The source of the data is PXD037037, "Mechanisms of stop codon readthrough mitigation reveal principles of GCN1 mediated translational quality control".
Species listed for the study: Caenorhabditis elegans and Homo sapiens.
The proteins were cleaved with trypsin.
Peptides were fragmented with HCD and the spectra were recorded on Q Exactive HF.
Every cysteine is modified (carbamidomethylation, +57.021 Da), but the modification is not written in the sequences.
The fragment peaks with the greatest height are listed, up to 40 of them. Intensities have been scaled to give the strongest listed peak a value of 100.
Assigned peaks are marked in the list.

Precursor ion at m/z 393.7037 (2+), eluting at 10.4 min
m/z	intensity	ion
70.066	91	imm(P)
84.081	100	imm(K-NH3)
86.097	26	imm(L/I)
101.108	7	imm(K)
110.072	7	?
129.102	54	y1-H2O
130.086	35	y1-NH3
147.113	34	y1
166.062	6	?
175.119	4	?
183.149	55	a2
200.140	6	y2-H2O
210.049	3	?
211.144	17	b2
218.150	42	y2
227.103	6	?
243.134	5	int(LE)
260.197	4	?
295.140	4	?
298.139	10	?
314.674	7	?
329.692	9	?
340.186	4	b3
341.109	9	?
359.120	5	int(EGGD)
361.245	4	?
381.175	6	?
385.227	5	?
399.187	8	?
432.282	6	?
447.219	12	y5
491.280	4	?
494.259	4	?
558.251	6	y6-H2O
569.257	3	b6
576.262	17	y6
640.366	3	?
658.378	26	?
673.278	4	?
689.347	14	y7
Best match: PLEGGDAK
Conf.: secure, 99%
Modifications: none
Elemental formula: C33H55N9O13
Monoisotopic mass: 785.3919 Da
Precursor mass error: +1.2 ppm
Intensity explained: 80%
Bonds covered: 5 of 7
Source protein: Fatty acid-binding protein homolog 1 (lbp-1, Q20223)
Protein's organism: Caenorhabditis elegans
Neutral mass: 785.393 Da
Residues the ladder does not order: G4-D6